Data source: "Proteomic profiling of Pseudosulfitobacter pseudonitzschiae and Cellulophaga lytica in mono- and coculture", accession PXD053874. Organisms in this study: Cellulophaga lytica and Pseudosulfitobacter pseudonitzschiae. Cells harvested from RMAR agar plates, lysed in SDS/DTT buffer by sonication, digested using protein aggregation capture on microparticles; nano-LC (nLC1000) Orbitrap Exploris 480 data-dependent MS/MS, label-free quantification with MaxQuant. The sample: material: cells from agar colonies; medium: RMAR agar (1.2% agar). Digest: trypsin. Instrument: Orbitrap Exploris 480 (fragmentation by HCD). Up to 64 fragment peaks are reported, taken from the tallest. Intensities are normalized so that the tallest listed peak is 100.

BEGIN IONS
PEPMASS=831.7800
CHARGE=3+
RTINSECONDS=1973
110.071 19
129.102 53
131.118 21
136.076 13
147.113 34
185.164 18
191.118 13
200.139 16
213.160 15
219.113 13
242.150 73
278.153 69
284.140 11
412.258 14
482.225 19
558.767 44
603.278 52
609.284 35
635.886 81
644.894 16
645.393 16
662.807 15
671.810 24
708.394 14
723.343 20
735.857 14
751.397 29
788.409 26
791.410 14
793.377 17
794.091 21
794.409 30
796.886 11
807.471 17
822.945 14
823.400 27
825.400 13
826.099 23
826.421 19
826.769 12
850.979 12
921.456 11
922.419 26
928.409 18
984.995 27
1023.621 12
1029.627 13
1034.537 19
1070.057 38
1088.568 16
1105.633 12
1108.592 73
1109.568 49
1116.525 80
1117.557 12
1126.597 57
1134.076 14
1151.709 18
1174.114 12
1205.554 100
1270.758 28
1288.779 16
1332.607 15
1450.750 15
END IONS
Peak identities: 147.11: y1 +K | 278.15: y2 +M | 793.38: y7 | 922.42: y8 +E | 1205.55: y10 +PW | 603.28: y10^2+ | 671.81: y11^2+ +H | 735.86: y12^2+ +K | 985.00: y16^2+ | 1070.06: y18^2+ +GL | 1126.60: y19^2+ +L | 751.40: y19^3+ | 242.15: b2 +IQ | 412.26: b4 +LG | 1023.62: b9 | 1151.71: b10 +K | 1288.78: b11 +H | 644.89: b11^2+ | 850.98: b14^2+ +PWE | 1108.59: b19^2+ | 1174.11: b20^2+ +M | 129.10: y1-H2O | 662.81: y11-H2O^2+ | 1270.76: b11-H2O | 635.89: b11-H2O^2+ | 826.10: p-NH3^3+ | 284.14: PW internal | 110.07: Imm-H | 645.39: b11^2+ isotope
Call: IQLGLKQLEKHPWEALSEDMK
Estimated confidence: 0.99
Alternative assignments: none close
Mods: none | Mass error: +3.4 ppm | Explained intensity: 58% | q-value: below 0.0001 | Source protein: Small ribosomal subunit protein bS1 (Celly_0178, F0RGI8) | Residues: 300-320